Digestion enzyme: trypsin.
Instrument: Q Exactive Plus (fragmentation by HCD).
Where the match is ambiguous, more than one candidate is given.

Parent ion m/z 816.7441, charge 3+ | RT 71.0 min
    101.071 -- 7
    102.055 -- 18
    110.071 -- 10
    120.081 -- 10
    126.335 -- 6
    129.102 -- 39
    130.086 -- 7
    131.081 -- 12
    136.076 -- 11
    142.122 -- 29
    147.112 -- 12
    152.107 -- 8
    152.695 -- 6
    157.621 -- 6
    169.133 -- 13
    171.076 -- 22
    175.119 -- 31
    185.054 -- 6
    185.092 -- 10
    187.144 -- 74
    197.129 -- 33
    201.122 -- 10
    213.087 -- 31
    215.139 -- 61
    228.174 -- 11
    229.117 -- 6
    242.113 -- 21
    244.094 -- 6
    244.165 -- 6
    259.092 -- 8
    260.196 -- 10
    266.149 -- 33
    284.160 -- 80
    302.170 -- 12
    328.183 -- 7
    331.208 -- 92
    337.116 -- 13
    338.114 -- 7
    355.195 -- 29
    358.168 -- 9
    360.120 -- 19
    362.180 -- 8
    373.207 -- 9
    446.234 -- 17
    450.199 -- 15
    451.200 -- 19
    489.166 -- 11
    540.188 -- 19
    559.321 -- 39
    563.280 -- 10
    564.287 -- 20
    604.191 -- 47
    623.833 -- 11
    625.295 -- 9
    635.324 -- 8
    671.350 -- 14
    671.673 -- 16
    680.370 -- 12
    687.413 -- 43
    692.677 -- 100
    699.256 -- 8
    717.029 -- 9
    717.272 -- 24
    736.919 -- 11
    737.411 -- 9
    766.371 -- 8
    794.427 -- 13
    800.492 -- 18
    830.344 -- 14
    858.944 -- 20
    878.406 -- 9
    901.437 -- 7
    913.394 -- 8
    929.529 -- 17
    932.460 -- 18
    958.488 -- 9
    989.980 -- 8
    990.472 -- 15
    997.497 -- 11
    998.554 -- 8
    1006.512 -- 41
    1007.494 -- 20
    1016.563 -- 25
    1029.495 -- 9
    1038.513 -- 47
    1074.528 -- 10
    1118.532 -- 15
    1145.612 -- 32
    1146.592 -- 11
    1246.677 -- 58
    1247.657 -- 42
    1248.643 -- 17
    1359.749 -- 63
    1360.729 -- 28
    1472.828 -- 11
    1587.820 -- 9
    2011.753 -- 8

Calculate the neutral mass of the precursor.
Taking the proton mass 1.00728 off the m/z and then multiplying by 3 gives 2447.210 Da.

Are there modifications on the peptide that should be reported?
Yes, oxidation on M7.

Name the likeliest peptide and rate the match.
ITSAPDM[Oxidation]EDILTESEIKLDGVR - 99%

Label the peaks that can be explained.
175.119 y1 | 331.208 y3 | 446.234 y4 | 559.321 y5 | 687.413 y6 | 800.492 y7 | 929.529 y8 | 1016.563 y9 | 1145.612 y10 | 1246.677 y11 | 623.833 y11^2 | 1359.749 y12 | 680.370 y12^2 | 1472.828 y13 | 736.919 y13^2 | 794.427 y14^2 | 858.944 y15^2 | 932.460 y16^2 | 989.980 y17^2 | 1038.513 y18^2 | 215.139 b2 | 302.170 b3 | 373.207 b4 | 998.554 y9-18 | 1006.512 y18-64^2 | 1029.495 y18-18^2 | 197.129 b2-18 | 284.160 b3-18 | 355.195 b4-18 | 187.144 a2 | 185.092 int PD-28 | 201.122 int DI-28 | 213.087 int PD | 229.117 int DI | 360.120 int PDM[Oxidation] | 489.166 int PDM[Oxidation]E | 604.191 int PDM[Oxidation]ED | 717.272 int PDM[Oxidation]EDI | 102.055 imm E